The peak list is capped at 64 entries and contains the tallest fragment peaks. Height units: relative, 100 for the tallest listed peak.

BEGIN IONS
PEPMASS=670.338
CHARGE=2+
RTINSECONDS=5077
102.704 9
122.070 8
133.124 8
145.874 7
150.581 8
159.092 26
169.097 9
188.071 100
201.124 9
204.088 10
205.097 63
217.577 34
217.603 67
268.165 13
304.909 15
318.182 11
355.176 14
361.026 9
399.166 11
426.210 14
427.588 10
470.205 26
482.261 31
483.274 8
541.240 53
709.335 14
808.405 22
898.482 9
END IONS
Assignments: 205.097 (y1 +W), 318.182 (y2 +L), 399.166 (b3 +DPW), 470.205 (b4 +A), 541.240 (b5 +A), 709.335 (b7 +PA), 808.405 (b8 +V), 268.165 (int PAV), 355.176 (int PWA), 482.261 (int PAVVD), 159.092 (immonium W)
First choice: DPWAAPAVVDLW
Confidence: 0.99
Mods: none
Molecular formula: C65H90N14O17
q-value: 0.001
Observed mass: 1338.661 Da
Residues whose order the peaks leave open: D1-W3, P6-A7, V9-D10

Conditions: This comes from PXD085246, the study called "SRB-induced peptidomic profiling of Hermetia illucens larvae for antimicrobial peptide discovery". The sample was sourced from Hermetia illucens. The study looks for antimicrobial peptides that black soldier fly larvae make when challenged with the sulfate-reducing bacterium Desulfovibrio vulgaris. Fifth-instar larvae injected with D. vulgaris were compared with untreated control larvae by peptidomics, and upregulated peptides were screened as antimicrobial candidates. Experimental condition: material: whole larvae; time: fifth-instar larvae, 24 h after challenge; treatment: untreated control; extract: 8 M urea lysate, ultrafiltration filtrate (peptides). Digestion protocol: none (no protease). MS instrument: Q Exactive HF-X | fragmentation: HCD.